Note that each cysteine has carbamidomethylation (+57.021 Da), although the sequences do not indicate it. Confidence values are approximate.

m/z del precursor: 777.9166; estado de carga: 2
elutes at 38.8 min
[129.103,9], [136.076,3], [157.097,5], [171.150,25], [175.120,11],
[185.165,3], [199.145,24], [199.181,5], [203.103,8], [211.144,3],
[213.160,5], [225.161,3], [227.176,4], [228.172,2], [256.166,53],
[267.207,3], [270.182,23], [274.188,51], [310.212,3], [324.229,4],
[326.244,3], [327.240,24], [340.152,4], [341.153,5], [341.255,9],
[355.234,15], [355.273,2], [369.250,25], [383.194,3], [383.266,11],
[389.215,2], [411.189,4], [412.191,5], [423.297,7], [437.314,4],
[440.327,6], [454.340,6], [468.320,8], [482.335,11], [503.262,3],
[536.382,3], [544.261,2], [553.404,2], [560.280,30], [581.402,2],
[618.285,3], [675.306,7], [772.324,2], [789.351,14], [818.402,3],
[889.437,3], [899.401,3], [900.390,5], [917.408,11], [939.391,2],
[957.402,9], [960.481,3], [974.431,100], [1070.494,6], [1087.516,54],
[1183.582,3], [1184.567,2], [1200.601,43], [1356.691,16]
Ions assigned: 175.120 [y1+] | 274.188 [y2+] | 389.215 [y3+] | 503.262 [y4+] | 560.280 [y5+] | 675.306 [y6+] | 789.351 [y7+] | 917.408 [y8+] | 974.431 [y9+] | 1087.516 [y10+] | 544.261 [y10++] | 1200.601 [y11+] | 1356.691 [y13+] | 199.145 [b2+] | 256.166 [b3+] | 355.234 [b4+] | 468.320 [b5+] | 581.402 [b6+] | 772.324 [y7-NH3+] | 899.401 [y8-H2O+] | 900.390 [y8-NH3+] | 957.402 [y9-NH3+] | 1070.494 [y10-NH3+] | 1183.582 [y11-NH3+] | 171.150 [a2+] | 228.172 [a3+] | 327.240 [a4+] | 440.327 [a5+] | 129.103 [internal VG-CO] | 157.097 [internal VG] | 185.165 [internal VL-CO] | 199.181 [internal LL-CO] | 213.160 [internal VL] | 227.176 [internal LL] | 270.182 [internal GVL] | 326.244 [internal VLL] | 369.250 [internal VGVL] | 383.266 [internal GVLL]
First choice: VVGVLLGQNDGNDVR (prob. 99%)
Modifications: none
Calculated mass: 1553.8162 Da
Mass error: +1.6 ppm
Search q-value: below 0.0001
Measured neutral mass: 1553.819 Da
Order not shown by the fragments: none

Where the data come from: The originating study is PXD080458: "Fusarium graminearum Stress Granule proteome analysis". The sample material stems from Fusarium graminearum. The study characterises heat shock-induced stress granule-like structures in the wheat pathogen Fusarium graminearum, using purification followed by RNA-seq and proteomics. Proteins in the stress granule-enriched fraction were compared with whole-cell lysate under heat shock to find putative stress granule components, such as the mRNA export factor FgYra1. Sample conditions: extract: stress granule-enriched fraction. The proteins had been digested by trypsin. Note that the instrument was Q Exactive.